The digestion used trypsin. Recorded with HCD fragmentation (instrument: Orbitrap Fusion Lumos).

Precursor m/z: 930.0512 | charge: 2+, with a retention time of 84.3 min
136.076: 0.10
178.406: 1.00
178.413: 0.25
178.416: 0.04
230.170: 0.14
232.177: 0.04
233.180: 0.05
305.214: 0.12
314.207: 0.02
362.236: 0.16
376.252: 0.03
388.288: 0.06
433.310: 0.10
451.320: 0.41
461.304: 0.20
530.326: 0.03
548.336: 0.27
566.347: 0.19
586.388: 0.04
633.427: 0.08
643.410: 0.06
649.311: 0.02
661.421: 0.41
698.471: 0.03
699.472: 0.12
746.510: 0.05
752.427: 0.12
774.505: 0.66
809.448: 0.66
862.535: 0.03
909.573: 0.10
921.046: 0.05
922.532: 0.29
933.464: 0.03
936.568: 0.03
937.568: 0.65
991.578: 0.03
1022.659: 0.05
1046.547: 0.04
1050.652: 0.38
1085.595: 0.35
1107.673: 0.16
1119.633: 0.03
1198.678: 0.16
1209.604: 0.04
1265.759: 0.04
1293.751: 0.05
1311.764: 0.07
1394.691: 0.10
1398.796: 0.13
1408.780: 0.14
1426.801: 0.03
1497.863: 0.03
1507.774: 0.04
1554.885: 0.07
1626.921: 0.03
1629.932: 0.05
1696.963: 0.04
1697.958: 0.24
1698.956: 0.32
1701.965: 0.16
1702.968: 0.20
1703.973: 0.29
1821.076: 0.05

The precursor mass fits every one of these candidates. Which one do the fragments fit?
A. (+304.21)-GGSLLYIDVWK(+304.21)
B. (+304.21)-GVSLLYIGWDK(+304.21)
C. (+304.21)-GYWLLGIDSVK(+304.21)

(B)

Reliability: confident
Peak annotations: b5 at 774.51 | y4 at 809.45 | b6 at 937.57 | b4 at 661.42 | y1 at 451.32 | b7 at 1050.65 | y6 at 1085.60 | y5 at 922.53 | b3 at 548.34 | b2 at 461.30 | y2 at 566.35 | b8 at 1107.67 | b1 at 362.24 | y7 at 1198.68 | b10 at 1408.78 | y9 at 1398.80 | y3 at 752.43 | intact tag at 305.21 | a6 at 909.57 | a2 at 433.31 | immonium Y at 136.08 | a4 at 633.43 | y8 at 1311.76 | b4-H2O at 643.41 | a7 at 1022.66 | b9 at 1293.75 | precursor-H2O²⁺ at 921.05 | a5 at 746.51 | a9 at 1265.76 | y10 at 1497.86 | b3-H2O at 530.33 | internal-SLL at 314.21